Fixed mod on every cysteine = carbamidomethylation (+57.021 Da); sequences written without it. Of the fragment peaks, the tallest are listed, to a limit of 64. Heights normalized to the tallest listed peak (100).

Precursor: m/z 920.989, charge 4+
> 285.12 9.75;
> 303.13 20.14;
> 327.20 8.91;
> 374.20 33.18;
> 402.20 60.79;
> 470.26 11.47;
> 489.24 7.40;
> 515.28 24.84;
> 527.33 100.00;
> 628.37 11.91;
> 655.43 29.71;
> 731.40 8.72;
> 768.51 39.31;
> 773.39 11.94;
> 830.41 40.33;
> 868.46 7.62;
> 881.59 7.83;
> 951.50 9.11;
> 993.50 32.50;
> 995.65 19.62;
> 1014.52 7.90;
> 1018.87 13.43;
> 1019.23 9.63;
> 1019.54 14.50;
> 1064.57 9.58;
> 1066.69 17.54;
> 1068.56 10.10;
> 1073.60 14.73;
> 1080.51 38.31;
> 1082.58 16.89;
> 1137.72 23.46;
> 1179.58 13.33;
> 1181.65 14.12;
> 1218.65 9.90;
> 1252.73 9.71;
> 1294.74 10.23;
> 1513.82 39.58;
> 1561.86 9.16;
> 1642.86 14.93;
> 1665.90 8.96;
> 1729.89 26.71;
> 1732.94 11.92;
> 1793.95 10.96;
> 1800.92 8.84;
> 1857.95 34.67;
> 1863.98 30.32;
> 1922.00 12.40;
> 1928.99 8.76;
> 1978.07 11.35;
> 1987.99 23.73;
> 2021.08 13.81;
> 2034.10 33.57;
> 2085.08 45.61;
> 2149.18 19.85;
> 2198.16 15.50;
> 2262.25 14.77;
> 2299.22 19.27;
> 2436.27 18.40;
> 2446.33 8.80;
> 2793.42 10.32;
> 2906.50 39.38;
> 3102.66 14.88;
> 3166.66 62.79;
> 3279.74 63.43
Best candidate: STNVILFIDEIHTIVGAGASEGGM(+15.99)DAANILKPALAR
Chance of being right: 99%
Competing matches: none
Modifications: oxidation on M24
Formula: C161H266N44O52S
Monoisotopic mass: 3679.9243 Da
Intensity explained: 70%
Bond coverage: 24 of 35
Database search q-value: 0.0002
Measured neutral mass: 3679.927 Da
Order not fixed by the main ion series: S1-N3, D9-I11, G22-M24, P32-R36
Assigned peaks: b3-H2O = 285.12; b3 = 303.13; internal-NVI = 327.20; a4 = 374.20; b4 = 402.20; b5 = 515.28; y5 = 527.33; b6 = 628.37; y6 = 655.43; y7 = 768.51; b16-NH3 2+ = 868.46; y8 = 881.59; y21 2+ = 993.50; y9 = 995.65; y11 = 1137.72; y25 2+ = 1218.65; y12 = 1252.73; y15 = 1513.82; y16 = 1642.86; y17-CH4SO = 1665.90; y17 = 1729.89; y19-CH4SO = 1793.95; y18 = 1800.92; y19 = 1857.95; b18-NH3 = 1863.98; y21-CH4SO = 1922.00; y20 = 1928.99; b20-H2O = 2021.08; y22 = 2085.08; y23 = 2198.16; y24 = 2299.22; y25 = 2436.27; y28 = 2793.42; y29 = 2906.50; y31-CH4SO = 3102.66; y31 = 3166.66; y32 = 3279.74

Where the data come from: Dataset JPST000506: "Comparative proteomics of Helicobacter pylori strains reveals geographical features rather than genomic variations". Sample conditions: organism: Helicobacter pylori. Digestion enzyme: trypsin.